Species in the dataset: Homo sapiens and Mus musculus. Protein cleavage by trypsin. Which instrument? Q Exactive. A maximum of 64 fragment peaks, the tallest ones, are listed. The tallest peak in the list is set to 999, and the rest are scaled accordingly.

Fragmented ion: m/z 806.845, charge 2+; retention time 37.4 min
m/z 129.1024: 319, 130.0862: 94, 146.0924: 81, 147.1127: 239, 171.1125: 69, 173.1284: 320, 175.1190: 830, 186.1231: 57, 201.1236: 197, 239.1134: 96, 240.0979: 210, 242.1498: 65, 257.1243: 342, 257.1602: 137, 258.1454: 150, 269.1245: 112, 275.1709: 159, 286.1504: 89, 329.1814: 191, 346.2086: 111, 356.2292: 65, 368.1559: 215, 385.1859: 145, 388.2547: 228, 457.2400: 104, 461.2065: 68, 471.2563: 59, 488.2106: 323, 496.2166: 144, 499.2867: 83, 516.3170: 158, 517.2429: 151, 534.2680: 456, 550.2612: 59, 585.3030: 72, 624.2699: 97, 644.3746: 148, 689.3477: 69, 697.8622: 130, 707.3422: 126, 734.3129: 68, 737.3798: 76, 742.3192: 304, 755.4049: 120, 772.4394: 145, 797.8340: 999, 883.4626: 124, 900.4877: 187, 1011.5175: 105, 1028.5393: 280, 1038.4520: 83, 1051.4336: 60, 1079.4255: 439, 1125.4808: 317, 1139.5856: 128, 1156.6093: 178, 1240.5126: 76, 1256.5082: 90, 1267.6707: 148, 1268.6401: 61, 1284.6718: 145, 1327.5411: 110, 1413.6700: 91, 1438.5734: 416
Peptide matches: {"ERSDSGGSSSEPFDR": 0.99}
Mods: none; Formula: C63H97N21O29; Calculated mass: 1611.6761 Da; Share of listed intensity explained: 42%; Backbone bonds with an ion: 7 of 14; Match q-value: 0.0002; Source protein: Protein PRRC2A (PRRC2A, P48634); Species: Homo sapiens
Annotated peaks: 797.83 prec-H2O(2+), 175.12 y1, 534.27 y4, 1079.43 b11, 1438.57 b14, 488.21 b4, 1125.48 y11, 742.32 y14(2+), 517.24 y4-NH3, 269.12 b2-NH3, 1327.54 y13, 286.15 b2, 1038.45 y10, 1240.51 y12, 461.21 internal SEPF, 1051.43 a11
Likely also present: SLQQQQQQQQLQK [z=2] - 147.11 y1, 201.12 b2, 275.17 y2, 329.18 b3, 388.25 y3, 457.24 b4, 516.32 y4, 585.30 b5, 644.37 y5, 900.49 y7, 1156.61 y9, 1284.67 y10